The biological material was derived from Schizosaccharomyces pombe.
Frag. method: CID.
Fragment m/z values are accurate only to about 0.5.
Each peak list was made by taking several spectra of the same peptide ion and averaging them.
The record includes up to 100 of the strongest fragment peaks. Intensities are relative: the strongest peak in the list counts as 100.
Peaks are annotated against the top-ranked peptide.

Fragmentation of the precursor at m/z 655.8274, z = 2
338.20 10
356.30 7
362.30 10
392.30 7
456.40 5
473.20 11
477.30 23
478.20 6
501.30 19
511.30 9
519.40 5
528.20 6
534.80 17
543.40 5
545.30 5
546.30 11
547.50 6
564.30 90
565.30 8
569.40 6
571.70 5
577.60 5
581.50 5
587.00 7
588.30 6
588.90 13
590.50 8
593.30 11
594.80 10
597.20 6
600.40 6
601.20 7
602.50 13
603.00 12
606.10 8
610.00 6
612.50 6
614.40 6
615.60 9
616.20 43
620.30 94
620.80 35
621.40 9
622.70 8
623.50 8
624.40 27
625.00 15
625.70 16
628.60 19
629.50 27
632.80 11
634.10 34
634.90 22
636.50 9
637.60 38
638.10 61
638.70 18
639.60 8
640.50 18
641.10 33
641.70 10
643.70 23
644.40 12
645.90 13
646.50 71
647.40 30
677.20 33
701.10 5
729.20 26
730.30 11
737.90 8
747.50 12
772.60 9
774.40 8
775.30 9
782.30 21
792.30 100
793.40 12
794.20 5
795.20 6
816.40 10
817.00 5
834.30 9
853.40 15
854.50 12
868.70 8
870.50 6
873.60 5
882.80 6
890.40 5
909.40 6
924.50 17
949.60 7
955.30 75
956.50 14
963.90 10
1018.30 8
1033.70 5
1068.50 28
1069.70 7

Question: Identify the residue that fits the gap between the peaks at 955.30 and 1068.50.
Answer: A difference of 113.20 is observed; it matches leucine or isoleucine (L/I), residue mass 113.08.

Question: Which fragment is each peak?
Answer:
y3 +SQK 362.30
y4 +D 477.30
y5 +S 564.30
y6 +I 677.20
y7 +D 792.30
y8 +Y 955.30
y9 +L 1068.50
y9++ 534.80
b3 +ELL 356.30
b4 +Y 519.40
b5 +D 634.10
b6 +I 747.50
b7 +S 834.30
y7-H2O 774.40
y7-NH3 775.30
b3-H2O 338.20
b4-H2O 501.30
b5-H2O 616.20
b7-H2O 816.40
precursor-H2O++ 646.50
y5 M+1 565.30
y7 M+1 793.40
y9 M+1 1069.70

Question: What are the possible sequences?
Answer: ELLYDISDSQK (very high, 99%)

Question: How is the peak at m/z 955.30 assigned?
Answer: m/z 955.30 corresponds to y8, i.e. the last 8 residues (YDISDSQK), charge 1+.